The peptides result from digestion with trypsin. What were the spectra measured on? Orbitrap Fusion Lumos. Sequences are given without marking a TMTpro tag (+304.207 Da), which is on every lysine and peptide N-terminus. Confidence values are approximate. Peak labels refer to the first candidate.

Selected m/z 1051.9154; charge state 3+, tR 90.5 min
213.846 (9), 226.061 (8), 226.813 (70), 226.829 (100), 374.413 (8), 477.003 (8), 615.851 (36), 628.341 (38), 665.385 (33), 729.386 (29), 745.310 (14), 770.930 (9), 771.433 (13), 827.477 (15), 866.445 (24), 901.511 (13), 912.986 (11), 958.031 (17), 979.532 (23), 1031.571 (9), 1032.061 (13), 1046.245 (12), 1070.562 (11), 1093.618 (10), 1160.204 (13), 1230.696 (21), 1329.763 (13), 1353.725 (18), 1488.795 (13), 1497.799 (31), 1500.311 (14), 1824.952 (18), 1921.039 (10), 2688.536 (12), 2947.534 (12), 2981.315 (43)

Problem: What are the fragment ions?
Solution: b5++ (615.851), y6 (628.341), b6++ (665.385), y7 (729.386), b8++ (770.930), b8++ 13C (771.433), b9++ (827.477), y8 (866.445), y16++ (912.986), b11++ (958.031), y9 (979.532), b12++ (1031.571), precursor-NH3+++ (1046.245), b5 (1230.696), b6 (1329.763), y12 (1353.725)

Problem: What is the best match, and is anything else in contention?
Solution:
#1 SQKYDVPNLFNFLLHTPEGGLR: 99%